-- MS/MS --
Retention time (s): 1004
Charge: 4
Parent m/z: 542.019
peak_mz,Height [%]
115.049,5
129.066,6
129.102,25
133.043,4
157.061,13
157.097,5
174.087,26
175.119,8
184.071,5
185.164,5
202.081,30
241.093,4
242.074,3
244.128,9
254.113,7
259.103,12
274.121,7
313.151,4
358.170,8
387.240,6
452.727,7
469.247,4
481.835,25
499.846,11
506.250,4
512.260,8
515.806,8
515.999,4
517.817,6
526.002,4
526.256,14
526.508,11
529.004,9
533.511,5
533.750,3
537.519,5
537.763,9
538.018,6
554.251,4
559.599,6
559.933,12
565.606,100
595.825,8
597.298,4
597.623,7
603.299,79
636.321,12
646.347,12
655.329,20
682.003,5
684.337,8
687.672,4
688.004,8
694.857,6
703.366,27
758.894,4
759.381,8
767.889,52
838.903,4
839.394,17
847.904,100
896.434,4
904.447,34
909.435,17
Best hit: NSGVIC(cam)ENTC(cam)KEKGRKER (very strong)
Mods: carbamidomethylation on C6 and carbamidomethylation on C10
Theoretical neutral mass: 2164.0477 Da
Intensity explained: 76%
Order not fixed by the main ion series: K11-E12, K13-E17
Peak annotations:
* 129.10 = int(GV-28)
* 133.04 = imm. C(cam)
* 157.10 = int(GV)
* 174.09 = a2
* 175.12 = y1
* 184.07 = b2-18
* 202.08 = b2
* 241.09 = b3-18
* 242.07 = b3-17
* 244.13 = int(SGV)
* 259.10 = b3
* 274.12 = int(IC(cam))
* 358.17 = b4
* 387.24 = y6(2+)
* 469.25 = y11(3+)
* 512.26 = y12(3+)
* 515.81 = y8(2+)
* 537.52 = parent-18(4+)
* 537.76 = parent-17(4+)
* 538.02 = parent-17(4+) isotope
* 565.61 = y13(3+)
* 595.83 = y9(2+)
* 603.30 = y14(3+)
* 636.32 = y15(3+)
* 646.35 = y10(2+)
* 655.33 = y16(3+)
* 684.34 = y17(3+)
* 694.86 = y11-17(2+)
* 703.37 = y11(2+)
* 759.38 = y12-17(2+)
* 767.89 = y12(2+)
* 838.90 = y13-18(2+)
* 839.39 = y13-17(2+)
* 847.90 = y13(2+)
* 904.45 = y14(2+)

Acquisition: The sample analysed here came from Homo sapiens. Fragmentation was carried out by HCD.